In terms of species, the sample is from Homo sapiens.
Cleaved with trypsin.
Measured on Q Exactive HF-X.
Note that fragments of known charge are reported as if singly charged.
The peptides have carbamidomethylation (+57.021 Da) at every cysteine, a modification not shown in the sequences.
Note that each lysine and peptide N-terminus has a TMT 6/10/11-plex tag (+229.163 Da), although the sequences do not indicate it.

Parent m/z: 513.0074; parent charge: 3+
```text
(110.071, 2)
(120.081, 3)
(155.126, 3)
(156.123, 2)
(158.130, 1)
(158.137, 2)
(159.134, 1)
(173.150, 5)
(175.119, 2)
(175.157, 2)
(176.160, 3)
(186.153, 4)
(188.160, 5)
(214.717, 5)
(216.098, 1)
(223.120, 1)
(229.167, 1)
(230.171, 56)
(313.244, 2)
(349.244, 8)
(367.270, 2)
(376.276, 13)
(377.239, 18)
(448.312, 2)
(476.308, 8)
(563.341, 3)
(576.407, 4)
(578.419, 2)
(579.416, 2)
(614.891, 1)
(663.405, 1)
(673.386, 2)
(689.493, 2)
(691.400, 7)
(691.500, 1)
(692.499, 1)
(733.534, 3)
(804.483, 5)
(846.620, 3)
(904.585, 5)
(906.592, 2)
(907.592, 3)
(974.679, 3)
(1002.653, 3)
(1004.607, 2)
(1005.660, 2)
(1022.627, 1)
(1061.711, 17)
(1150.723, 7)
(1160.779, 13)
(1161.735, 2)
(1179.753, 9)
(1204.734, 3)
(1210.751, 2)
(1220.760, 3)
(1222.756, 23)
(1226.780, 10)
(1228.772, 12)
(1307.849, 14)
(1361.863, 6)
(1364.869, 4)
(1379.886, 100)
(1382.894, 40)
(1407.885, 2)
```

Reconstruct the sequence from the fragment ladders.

Precursor m/z = 513.0074, charge = 3+, neutral mass = 1536.000 Da.

y series, read from the C-terminus, beginning at water plus a proton (19.018):
y1 376.276: +357.258 = K(+229.16)
y2 733.534: +357.258 = K(+229.16)
y3 846.620: +113.086 = L/I
y4 974.679: +128.059 = Q
y5 1061.711: +87.032 = S
y6 1160.779: +99.068 = V
From the end of the y ladder to the whole peptide (MH+): 376.23 = F with the terminal +229.16

b-ion series, N-terminus onward, starting at 1.007 (a proton):
b1 377.239: +376.232 = F with the terminal +229.16
b2 476.308: +99.069 = V
b3 563.341: +87.033 = S
b4 691.400: +128.059 = Q
b5 804.483: +113.083 = L/I
b6 1161.735: +357.252 = K(+229.16)
Taking water and the last b ion from MH+ leaves 357.26 = K(+229.16)

Peptide matched to the spectrum: FVSQLKK, computed mass 1536.001 Da. The masses do not tell L from I, so that choice is not read from the ladders.

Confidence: confident, 99%
Annotation:
| m/z | ion |
|---|---|
| 120.08 | F immonium |
| 230.17 | tag ion |
| 349.24 | a1 |
| 367.27 | y2++ |
| 376.28 | y1 |
| 377.24 | b1 |
| 448.31 | a2 |
| 476.31 | b2 |
| 563.34 | b3 |
| 663.41 | a4 |
| 673.39 | b4-H2O |
| 691.40 | b4 |
| 733.53 | y2 |
| 804.48 | b5 |
| 846.62 | y3 |
| 974.68 | y4 |
| 1061.71 | y5 |
| 1160.78 | y6 |
| 1161.74 | b6 |